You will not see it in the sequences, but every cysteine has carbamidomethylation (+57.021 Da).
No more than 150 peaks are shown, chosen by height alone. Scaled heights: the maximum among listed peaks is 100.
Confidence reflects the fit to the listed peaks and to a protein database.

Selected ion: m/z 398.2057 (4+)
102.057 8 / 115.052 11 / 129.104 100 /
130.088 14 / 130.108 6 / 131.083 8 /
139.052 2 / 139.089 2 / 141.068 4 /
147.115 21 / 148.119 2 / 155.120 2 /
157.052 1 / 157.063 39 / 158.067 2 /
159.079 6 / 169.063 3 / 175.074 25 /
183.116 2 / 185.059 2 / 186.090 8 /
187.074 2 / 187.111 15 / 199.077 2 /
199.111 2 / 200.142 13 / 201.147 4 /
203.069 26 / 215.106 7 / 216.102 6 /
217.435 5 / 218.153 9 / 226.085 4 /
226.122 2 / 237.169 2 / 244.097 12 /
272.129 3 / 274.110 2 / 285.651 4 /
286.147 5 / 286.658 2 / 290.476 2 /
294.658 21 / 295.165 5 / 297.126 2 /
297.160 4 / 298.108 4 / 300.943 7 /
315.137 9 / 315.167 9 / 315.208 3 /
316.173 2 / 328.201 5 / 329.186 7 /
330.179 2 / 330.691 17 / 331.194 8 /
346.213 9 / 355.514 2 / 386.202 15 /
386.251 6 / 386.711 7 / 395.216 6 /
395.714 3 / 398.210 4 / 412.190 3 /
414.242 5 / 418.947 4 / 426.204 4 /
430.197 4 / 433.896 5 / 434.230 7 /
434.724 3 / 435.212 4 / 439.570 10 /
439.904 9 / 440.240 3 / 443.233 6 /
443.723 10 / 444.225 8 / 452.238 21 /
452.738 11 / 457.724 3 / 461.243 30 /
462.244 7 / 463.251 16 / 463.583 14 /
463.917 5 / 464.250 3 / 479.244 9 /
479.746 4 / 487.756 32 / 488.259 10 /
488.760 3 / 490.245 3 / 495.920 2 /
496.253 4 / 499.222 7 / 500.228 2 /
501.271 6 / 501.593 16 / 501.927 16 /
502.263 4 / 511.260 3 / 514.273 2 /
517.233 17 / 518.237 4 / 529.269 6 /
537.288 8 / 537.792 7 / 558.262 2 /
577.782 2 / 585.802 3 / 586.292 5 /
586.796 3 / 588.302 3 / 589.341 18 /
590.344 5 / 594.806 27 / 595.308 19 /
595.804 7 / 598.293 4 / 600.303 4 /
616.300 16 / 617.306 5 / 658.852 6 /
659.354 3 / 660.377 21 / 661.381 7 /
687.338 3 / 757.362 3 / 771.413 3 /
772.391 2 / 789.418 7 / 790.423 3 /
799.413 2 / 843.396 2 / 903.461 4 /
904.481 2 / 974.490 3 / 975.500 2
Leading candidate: SDAKDVANEAKDQAK - 0.99
PTMs: none | Chemical formula: C64H108N20O27 | Theoretical neutral mass: 1588.7693 Da | Mass error: +15.3 ppm | Observed mass: 1588.794 Da | Order not shown by the fragments: none
Identified fragments:
129.104 → y1-H2O+
487.756 → y9++
461.243 → y4+
594.806 → y11++
203.069 → b2+
175.074 → a2+
660.377 → y6+
452.238 → y8++
147.115 → y1+
595.308 → y11++ M+1
589.341 → y5+
330.691 → y6++
517.233 → b5+
463.251 → y13+++
616.300 → b6+
501.927 → y14+++ M+1
501.593 → y14+++
187.111 → internal DV-CO
463.583 → y13+++ M+1
130.088 → y1-NH3+
200.142 → y2-H2O+
244.097 → internal NE
452.738 → y8++ M+1
439.570 → y12+++
488.259 → y9++ M+1
443.723 → y8-NH3++
479.244 → y9-NH3++
346.213 → y3+
439.904 → y12+++ M+1
218.153 → y2+
102.057 → immonium E
331.194 → y6++ M+1
444.225 → y8-NH3++ M+1
186.090 → internal AN
537.288 → y10++
789.418 → y7+
215.106 → internal DV
499.222 → b5-H2O+
329.186 → y3-NH3+
661.381 → y6+ M+1
462.244 → y4+ M+1
595.804 → y11++ M+2
537.792 → y10++ M+1
395.216 → y7++
130.108 → y1-H2O+ M+1
159.079 → internal DA-CO
443.233 → y4-H2O+
216.102 → internal NE-CO
658.852 → y12++
463.917 → y13+++ M+2
617.306 → b6+ M+1
328.201 → y3-H2O+
414.242 → internal AKDV
590.344 → y5+ M+1
586.292 → y11-NH3++
903.461 → y8+
430.197 → internal DAKD
518.237 → b5+ M+1
226.085 → internal NE-H2O
479.746 → y9-NH3++ M+1
598.293 → b6-H2O+
502.263 → y14+++ M+2
201.147 → y2-H2O+ M+1
659.354 → y12++ M+1
586.796 → y11-NH3++ M+1
974.490 → y9+
440.240 → y12+++ M+2
790.423 → y7+ M+1
395.714 → y7++ M+1
464.250 → y13+++ M+3
488.760 → y9++ M+2
771.413 → y7-H2O+
585.802 → y11-H2O++
687.338 → b7+
975.500 → y9+ M+1
274.110 → b3+
772.391 → y7-NH3+
187.074 → internal DA
185.059 → b2-H2O+
500.228 → b5-H2O+ M+1
148.119 → y1+ M+1
286.658 → y5-NH3++

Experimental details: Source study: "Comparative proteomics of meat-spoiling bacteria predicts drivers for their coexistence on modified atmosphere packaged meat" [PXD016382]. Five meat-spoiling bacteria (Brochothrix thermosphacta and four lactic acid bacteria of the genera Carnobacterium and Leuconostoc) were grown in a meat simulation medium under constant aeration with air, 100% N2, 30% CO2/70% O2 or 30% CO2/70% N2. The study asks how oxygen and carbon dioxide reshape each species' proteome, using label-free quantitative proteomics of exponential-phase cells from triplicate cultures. Recorded for this sample: material: bacterial cells; medium: meat simulation medium; time: exponential growth phase. Protease: trypsin. Note that the data were acquired on Q Exactive HF-X with HCD fragmentation.